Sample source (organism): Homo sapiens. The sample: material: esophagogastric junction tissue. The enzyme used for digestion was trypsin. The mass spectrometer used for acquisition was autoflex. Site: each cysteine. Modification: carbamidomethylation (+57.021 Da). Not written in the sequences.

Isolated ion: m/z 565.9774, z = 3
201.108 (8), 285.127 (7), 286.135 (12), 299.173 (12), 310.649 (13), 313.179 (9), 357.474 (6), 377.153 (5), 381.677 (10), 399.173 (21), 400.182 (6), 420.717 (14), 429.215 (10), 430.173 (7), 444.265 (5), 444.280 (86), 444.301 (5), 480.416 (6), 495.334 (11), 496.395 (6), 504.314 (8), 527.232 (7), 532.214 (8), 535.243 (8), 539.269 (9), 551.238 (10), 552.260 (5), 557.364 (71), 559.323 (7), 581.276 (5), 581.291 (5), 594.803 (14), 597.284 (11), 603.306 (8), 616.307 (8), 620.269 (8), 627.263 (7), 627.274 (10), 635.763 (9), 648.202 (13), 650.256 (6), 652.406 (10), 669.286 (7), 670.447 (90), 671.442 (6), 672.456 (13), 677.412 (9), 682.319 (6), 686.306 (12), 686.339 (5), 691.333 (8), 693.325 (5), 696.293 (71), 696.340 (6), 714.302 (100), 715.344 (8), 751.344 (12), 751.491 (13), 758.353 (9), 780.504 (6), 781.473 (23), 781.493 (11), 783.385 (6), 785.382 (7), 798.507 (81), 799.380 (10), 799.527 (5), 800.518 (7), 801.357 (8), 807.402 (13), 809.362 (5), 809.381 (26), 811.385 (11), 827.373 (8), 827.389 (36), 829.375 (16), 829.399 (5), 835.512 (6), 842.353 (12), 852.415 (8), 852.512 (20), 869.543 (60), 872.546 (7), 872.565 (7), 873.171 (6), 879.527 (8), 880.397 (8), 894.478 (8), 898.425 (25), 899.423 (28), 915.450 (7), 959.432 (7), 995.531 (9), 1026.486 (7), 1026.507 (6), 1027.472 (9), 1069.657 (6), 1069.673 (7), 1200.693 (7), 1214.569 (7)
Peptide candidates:
- FHNPMSIAQILPSLK, probability 99%
Elemental formula: C78H126N20O20S
Monoisotopic mass: 1694.9178 Da
Bonds covered: 9 of 14
Source protein: Cobalamin binding intrinsic factor (CBLIF, P27352)
Location: 262-276
Neutral mass: 1694.910 Da
Residues whose order the peaks leave open: F1-N3, P12-K15
Labelled peaks: 444.28 y4+ | 557.36 y5+ +L | 670.45 y6+ +I | 798.51 y7+ +Q | 869.54 y8+ +A | 1069.66 y10+ +SI | 1200.69 y11+ +M | 399.17 b3+ +FHN | 627.27 b5+ +PM | 714.30 b6+ +S | 827.39 b7+ +I | 898.43 b8+ +A | 1026.49 b9+ +Q | 780.50 y7-H2O+ | 781.47 y7-NH3+ | 852.51 y8-NH3+ | 696.29 b6-H2O+ | 809.38 b7-H2O+ | 686.31 a6+ | 429.22 internal PMSI | 430.17 internal NPMS | 899.42 b8+ M+1